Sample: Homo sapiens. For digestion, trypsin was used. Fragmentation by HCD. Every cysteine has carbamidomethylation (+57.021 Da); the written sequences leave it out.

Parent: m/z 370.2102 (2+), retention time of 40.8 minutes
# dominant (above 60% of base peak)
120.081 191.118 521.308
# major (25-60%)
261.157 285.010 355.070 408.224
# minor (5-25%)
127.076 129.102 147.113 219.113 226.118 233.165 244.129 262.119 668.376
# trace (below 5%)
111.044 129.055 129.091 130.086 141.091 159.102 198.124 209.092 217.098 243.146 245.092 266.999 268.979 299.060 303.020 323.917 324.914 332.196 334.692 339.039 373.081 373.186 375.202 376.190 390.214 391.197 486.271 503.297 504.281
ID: AFLFNK
Assignment confidence: 0.99
Elemental formula: C37H54N8O8 | Mass error: -0.8 ppm | Backbone bonds with an ion: 5 of 5 | Source protein: Protein yippee-like 5 (YPEL5, P62699) | Observed mass: 738.406 Da | Residues the ladder does not order: none
Fragment matches:
120.081	imm(F)
129.102	y1-H2O
130.086	y1-NH3
147.113	y1
191.118	a2
219.113	b2
243.146	y2-H2O
244.129	y2-NH3
261.157	y2
262.119	internal FN
332.196	b3
334.692	y5²⁺
375.202	internal LFN
390.214	y3-H2O
391.197	y3-NH3
408.224	y3
503.297	y4-H2O
504.281	y4-NH3
521.308	y4
668.376	y5